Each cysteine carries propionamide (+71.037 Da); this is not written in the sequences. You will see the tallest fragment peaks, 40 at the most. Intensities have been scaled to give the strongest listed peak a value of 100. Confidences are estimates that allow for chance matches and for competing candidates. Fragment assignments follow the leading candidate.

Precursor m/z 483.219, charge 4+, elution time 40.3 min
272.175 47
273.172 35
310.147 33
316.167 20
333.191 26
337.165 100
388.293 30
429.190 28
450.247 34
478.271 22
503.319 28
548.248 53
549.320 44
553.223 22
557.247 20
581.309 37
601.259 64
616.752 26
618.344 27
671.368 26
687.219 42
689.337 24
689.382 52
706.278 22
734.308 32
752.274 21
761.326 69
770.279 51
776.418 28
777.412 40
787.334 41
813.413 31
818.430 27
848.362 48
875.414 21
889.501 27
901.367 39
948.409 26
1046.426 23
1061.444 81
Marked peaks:
  337.165 b_3
  450.247 b_4
  549.320 b_5
  601.259 y_4
  616.752 y_9-H2O++
  787.334 y_5
  901.367 y_6
  1046.426 y_7-H2O
Sequence: AHQLVMEGYNWCHDR, probability 90%
Chemical formula: C83H120N26O24S2
Calculated monoisotopic mass: 1928.8410 Da
Matched intensity: 25%
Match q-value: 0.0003
Neutral mass: 1928.847 Da

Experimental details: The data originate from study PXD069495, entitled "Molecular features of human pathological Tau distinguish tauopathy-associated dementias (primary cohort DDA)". The biological material was derived from Homo sapiens. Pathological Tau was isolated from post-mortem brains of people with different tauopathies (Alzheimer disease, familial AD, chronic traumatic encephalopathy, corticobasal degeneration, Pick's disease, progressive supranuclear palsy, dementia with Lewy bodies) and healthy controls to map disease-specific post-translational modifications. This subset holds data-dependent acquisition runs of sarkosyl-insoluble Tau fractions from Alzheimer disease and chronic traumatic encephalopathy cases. Sample conditions: material: cerebral cortex; clinical group: chronic traumatic encephalopathy; extract: sarkosyl-insoluble fraction. Peptides were generated by digestion with trypsin. Source instrument: timsTOF Pro.